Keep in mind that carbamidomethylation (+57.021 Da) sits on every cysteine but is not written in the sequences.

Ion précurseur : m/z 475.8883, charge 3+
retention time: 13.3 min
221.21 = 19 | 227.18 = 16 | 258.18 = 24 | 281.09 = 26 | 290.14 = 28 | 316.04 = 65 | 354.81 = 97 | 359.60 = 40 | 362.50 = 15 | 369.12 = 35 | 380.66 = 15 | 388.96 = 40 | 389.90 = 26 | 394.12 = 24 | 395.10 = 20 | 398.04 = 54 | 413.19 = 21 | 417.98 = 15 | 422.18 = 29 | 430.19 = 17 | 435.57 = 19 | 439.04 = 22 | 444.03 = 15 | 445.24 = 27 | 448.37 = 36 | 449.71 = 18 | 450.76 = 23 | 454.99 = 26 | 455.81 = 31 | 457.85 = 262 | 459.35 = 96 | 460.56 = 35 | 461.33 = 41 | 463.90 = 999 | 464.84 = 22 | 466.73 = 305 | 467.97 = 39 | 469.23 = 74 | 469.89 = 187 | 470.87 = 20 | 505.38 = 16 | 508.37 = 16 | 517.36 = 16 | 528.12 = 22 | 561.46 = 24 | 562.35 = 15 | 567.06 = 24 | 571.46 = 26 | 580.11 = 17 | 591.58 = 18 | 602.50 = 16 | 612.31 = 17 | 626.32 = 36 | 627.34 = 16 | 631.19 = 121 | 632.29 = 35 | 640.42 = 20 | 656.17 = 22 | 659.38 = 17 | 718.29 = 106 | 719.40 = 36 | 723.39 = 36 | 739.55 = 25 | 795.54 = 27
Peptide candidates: {"EHLQAESPEEEK": "98%"}
Modified residues: none; Calculated monoisotopic mass: 1424.6420 Da; Precursor mass error: +0.8 ppm; Intensity explained: 17%; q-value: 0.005; Source protein: Kinesin-like protein KIF21B (Kif21b, Q9QXL1); Position in protein: 963-974; Organism: Mus musculus; Observed mass: 1424.643 Da
Peak labels: 258.18 (y2-H2O), 354.81 (b6 2+), 469.89 (parent-H2O 3+), 631.19 (y5), 632.29 (y5 isotope), 718.29 (y6), 719.40 (y6 isotope)

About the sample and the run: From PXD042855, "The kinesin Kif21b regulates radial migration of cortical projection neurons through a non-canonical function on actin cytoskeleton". Sample: Mus musculus. Digestion was done with trypsin. MS instrument: Orbitrap Exploris 480 | fragmentation: CID. MS2 resolution: low (0.5 m/z tolerance).